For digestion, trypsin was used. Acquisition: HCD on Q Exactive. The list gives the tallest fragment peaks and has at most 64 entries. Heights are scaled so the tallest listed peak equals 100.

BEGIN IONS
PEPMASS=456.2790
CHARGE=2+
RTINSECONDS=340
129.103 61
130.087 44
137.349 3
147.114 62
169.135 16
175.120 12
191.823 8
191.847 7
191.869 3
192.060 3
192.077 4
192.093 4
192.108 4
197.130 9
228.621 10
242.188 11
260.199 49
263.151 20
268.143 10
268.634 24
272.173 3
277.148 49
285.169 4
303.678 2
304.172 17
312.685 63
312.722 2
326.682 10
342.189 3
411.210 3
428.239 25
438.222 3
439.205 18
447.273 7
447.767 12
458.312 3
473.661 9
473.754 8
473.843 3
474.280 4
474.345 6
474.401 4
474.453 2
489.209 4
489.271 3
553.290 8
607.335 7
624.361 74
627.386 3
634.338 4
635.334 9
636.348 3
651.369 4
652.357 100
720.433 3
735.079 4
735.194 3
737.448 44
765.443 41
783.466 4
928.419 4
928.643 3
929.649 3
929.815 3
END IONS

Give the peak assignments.
y1 +K at 147.114; y2 +L at 260.199; y6 at 627.386; b2 +QR at 285.169; b3 +G at 342.189; b4++ +N at 228.621; b5 +P at 553.290; b5++ at 277.148; b6 +V at 652.357; b6++ at 326.682; b7 +L at 765.443; y1-H2O at 129.103; y1-NH3 at 130.087; y2-H2O at 242.188; b2-NH3 at 268.143; b4-H2O at 438.222; b4-NH3 at 439.205; b5-NH3++ at 268.634; b6-NH3 at 635.334; a6 at 624.361; a7 at 737.448; precursor-H2O++ at 447.273; precursor-NH3++ at 447.767; PV-CO internal at 169.135; PV internal at 197.130

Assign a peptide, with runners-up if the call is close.
QRGNPVLK
Certainty: 99%

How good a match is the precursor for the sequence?
The deviation from the calculated m/z of 456.2747 is +9.4 ppm.

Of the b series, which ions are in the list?
b2, b3, b4, b5, b6 and b7.

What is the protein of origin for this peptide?
DNA excision repair protein ERCC-1 (ERCC1, P07992), residues 107 to 114.

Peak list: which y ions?
y1, y2 and y6.